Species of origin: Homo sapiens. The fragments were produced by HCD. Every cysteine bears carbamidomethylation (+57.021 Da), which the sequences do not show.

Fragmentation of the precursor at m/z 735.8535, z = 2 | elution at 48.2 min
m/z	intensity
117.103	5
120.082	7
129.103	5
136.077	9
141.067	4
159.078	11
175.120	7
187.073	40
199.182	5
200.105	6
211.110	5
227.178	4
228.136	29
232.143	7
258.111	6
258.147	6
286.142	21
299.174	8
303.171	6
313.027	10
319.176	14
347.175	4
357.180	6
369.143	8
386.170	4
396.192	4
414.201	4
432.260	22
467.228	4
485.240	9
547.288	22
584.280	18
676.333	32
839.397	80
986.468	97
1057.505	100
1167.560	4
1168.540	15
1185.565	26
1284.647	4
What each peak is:
- y1, 175.12
- y2, 232.14
- y3, 319.18
- y4, 432.26
- y5, 547.29
- y6, 676.33
- y7, 839.40
- y8, 986.47
- y9, 1057.51
- y10, 1185.57
- b2, 187.07
- b3, 286.14
- b4, 414.20
- b5, 485.24
- y10-H2O, 1167.56
- y10-NH3, 1168.54
- y10-H2O^2, 584.28
- b4-H2O, 396.19
- b5-H2O, 467.23
- a2, 159.08
- a3, 258.15
- int(QA), 200.11
- int(VQ), 228.14
- int(VQA), 299.17
- int(QAF), 347.18
- int(EVQ), 357.18
- Imm-F, 120.08
- Imm-Y, 136.08
Peptide call: GEVQAFYEDLSGR
Probability: 99%
Could also be: none
Mods: none | Theoretical neutral mass: 1469.6787 Da | Backbone bonds with an ion: 11 of 12 | Source protein: Protein Aster-B (GRAMD1B, Q3KR37) | Location: 362-374 | Neutral mass: 1469.692 Da | Order taken from the database: G1-E2